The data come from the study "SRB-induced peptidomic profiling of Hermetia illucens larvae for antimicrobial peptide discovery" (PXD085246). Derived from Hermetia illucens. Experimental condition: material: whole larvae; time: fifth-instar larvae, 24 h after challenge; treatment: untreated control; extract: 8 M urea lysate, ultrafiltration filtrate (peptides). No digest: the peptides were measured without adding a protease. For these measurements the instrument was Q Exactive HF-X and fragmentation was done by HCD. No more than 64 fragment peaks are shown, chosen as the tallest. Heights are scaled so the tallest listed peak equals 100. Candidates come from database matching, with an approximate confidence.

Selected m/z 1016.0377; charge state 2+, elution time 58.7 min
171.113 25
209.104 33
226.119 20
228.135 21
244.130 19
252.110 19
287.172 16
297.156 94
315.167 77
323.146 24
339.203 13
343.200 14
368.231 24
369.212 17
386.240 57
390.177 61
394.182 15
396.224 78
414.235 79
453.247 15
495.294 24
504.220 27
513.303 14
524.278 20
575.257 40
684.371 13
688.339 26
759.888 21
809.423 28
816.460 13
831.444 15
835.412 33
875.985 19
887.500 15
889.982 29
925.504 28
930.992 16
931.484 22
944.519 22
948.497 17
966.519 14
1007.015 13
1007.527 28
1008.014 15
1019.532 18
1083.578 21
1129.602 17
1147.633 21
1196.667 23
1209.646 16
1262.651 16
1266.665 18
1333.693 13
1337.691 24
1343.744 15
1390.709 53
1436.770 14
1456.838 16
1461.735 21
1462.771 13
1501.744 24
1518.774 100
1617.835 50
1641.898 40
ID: VAGSVVGAGADKALFIANHAY, 0.99
Modifications: none; Elemental formula: C92H143N25O27; Precursor mass error: +1.1 ppm; Matched intensity: 78%; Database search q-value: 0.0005; Source protein: Fructose-bisphosphate aldolase (HERILL_LOCUS15034, A0A7R8V4G4); Protein's organism: Hermetia illucens; Measured neutral mass: 2030.061 Da; Order not fixed by the main ion series: V1-A2
Explained peaks:
m/z 390.177: y3
m/z 504.220: y4
m/z 575.257: y5
m/z 688.339: y6
m/z 835.412: y7
m/z 948.497: y8
m/z 1019.532: y9
m/z 1147.633: y10
m/z 1262.651: y11
m/z 1333.693: y12
m/z 1390.709: y13
m/z 1461.735: y14
m/z 1518.774: y15
m/z 759.888: y15^2
m/z 1617.835: y16
m/z 809.423: y16^2
m/z 930.992: y19^2
m/z 171.113: b2
m/z 228.135: b3
m/z 315.167: b4
m/z 414.235: b5
m/z 513.303: b6
m/z 1083.578: b13
m/z 1196.667: b14
m/z 1343.744: b15
m/z 1641.898: b18
m/z 889.982: b19^2
m/z 925.504: b20^2
m/z 1501.744: y15-NH3
m/z 297.156: b4-H2O
m/z 396.224: b5-H2O
m/z 495.294: b6-H2O
m/z 287.172: a4
m/z 386.240: a5
m/z 1007.527: parent-NH3^2
m/z 209.104: HA internal
m/z 244.130: DK internal
m/z 252.110: NH internal
m/z 323.146: ANH internal
m/z 343.200: GSVV internal
m/z 394.182: ANHA internal